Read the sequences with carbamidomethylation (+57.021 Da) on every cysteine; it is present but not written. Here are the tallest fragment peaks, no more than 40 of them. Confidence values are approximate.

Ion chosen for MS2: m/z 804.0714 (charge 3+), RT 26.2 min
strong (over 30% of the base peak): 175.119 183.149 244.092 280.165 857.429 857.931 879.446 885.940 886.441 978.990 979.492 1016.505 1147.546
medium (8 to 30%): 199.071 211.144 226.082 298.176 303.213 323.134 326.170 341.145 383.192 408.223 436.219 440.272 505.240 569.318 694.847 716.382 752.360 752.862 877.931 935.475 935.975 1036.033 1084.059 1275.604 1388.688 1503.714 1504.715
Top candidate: ENPISVGPLDLQMHYFEHKR (0.99)
Modified residues: none; Error: +1.0 ppm; Backbone bonds with an ion: 17 of 19; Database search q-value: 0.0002; Protein: Pyruvate flavodoxin/ferredoxin oxidoreductase domain protein (Cthe_2392, A3DI15); Position in protein: 204-223; Observed mass: 2409.192 Da; Order not fixed by the main ion series: E1-N2, P8-L9
Marked peaks:
- 175.12: y(1)
- 303.21: y(2)
- 440.27: y(3)
- 569.32: y(4)
- 716.38: y(5)
- 879.45: y(6)
- 1016.51: y(7)
- 1147.55: y(8)
- 1275.60: y(9)
- 1388.69: y(10)
- 694.85: y(10)++
- 1503.71: y(11)
- 752.36: y(11)++
- 857.43: y(13)++
- 885.94: y(14)++
- 935.48: y(15)++
- 978.99: y(16)++
- 1084.06: y(18)++
- 244.09: b(2)
- 341.15: b(3)
- 226.08: b(2)-H2O
- 323.13: b(3)-H2O
- 436.22: b(4)-H2O
- 183.15: internal PI-CO
- 211.14: internal PI
- 280.17: internal PIS-H2O
- 298.18: internal PIS
- 326.17: internal PLD
- 383.19: internal GPLD
- 752.86: y(11)++ iso1
- 857.93: y(13)++ iso1
- 886.44: y(14)++ iso1
- 935.98: y(15)++ iso1
- 979.49: y(16)++ iso1
- 1504.72: y(11) iso1

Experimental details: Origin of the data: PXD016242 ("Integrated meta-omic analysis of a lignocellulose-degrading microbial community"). Conditions of this sample: organism: SEM1b microbial consortium (Ruminiclostridium thermocellum, Coprothermobacter proteolyticus, Methanothermobacter thermautotrophicus and others); material: cells from culture; medium: spruce cellulose medium; time: 13 h. The proteins had been digested by trypsin. Run on Q Exactive, fragmented with HCD.